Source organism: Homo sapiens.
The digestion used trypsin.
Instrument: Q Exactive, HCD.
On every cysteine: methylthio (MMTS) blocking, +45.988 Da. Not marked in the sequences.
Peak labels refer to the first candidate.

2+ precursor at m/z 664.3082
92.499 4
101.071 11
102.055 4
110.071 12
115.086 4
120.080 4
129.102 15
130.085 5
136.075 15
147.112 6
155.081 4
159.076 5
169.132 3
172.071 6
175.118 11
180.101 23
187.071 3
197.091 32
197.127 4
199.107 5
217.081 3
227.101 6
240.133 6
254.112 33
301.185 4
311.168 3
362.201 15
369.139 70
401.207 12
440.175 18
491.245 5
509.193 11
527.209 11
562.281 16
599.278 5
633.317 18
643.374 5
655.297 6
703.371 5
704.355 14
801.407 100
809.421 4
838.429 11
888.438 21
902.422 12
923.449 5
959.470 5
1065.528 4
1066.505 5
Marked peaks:
imm. E 102.055
y1-H2O 129.102
y1-NH3 130.085
y1 147.112
int. AS 159.076
int. DA 187.071
b2 197.091
int. ES 217.081
int. PAA 240.133
b3 254.112
int. PAAA 311.168
y4 362.201
b4 369.139
y9++ 401.207
b5 440.175
y5 491.245
b6-H2O 509.193
b6 527.209
y6 562.281
y7 633.317
prec-H2O++ 655.297
y8 704.355
y9 801.407
y10 888.438
y11 959.470
ID: VN(-17.03)GDASPAAAESGAK, fair, 75%; or something else, speculative, 25%
Observed mass: 1326.602 Da